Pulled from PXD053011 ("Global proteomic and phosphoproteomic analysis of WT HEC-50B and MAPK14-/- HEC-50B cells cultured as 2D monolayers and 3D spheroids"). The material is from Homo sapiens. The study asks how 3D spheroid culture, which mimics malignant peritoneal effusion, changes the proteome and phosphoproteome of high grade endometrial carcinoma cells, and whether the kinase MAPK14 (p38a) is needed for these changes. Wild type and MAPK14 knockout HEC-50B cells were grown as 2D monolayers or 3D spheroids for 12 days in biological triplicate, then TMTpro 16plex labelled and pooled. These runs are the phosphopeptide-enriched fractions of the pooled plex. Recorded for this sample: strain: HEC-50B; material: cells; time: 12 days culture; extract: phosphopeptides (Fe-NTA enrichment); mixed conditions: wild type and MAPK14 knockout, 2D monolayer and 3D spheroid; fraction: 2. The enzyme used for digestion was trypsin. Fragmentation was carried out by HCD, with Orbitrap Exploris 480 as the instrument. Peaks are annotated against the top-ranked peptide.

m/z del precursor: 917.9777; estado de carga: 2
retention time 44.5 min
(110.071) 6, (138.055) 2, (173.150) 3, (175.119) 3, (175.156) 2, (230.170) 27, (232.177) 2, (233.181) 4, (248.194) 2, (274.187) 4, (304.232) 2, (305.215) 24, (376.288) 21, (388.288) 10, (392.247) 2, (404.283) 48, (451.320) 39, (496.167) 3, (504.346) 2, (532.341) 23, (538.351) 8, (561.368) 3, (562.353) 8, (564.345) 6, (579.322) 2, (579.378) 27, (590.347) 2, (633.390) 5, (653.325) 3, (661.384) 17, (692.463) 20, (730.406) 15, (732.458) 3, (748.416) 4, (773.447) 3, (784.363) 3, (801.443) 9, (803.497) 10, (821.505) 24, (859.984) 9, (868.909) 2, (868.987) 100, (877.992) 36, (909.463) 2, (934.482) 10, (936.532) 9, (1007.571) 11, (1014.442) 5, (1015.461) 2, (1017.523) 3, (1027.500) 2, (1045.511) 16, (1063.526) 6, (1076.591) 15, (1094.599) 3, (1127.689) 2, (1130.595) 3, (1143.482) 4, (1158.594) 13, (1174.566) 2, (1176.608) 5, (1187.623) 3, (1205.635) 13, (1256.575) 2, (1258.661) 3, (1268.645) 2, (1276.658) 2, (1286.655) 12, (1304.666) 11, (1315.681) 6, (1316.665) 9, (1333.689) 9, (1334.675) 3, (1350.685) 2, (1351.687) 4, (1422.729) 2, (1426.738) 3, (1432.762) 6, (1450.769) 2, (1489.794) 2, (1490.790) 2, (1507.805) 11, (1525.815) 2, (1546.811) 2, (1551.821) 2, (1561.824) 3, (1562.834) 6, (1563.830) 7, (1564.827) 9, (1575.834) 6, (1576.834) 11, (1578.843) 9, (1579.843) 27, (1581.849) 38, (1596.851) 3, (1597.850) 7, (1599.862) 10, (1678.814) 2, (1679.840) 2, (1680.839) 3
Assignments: 451.320 is y1; 579.378 is y2; 692.463 is y3; 821.505 is y4; 936.532 is y5; 1007.571 is y6; 1174.566 is y7; 404.283 is b1; 532.341 is b2; 661.384 is b3; 1014.442 is b6; 1143.482 is b7; 1256.575 is b8; 561.368 is y2-18; 562.353 is y2-17; 803.497 is y4-18; 1076.591 is y7-98; 1205.635 is y8-98; 1333.689 is y9-98; 730.406 is b4-98; 801.443 is b5-98; 1045.511 is b7-98; 1158.594 is b8-98; 1286.655 is b9-98; 376.288 is a1; 504.346 is a2; 633.390 is a3; 868.987 is p-98^2; 909.463 is p-17^2; 305.215 is whole tag
Suggested sequence: (tmtpro)-VQES(ph)ADELQK(tmtpro)
Match probability: 0.99
Molecular formula: C63[13C]14H130N15[15N]4O29P
Theoretical neutral mass: 1833.9371 Da
Mass error: +2.1 ppm
Matched intensity: 55%
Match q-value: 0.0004
Protein: ADP-ribosylation factor 5 (ARF5, P84085)
Protein positions: 100-109
Protein's organism: Homo sapiens
Precursor neutral mass: 1833.941 Da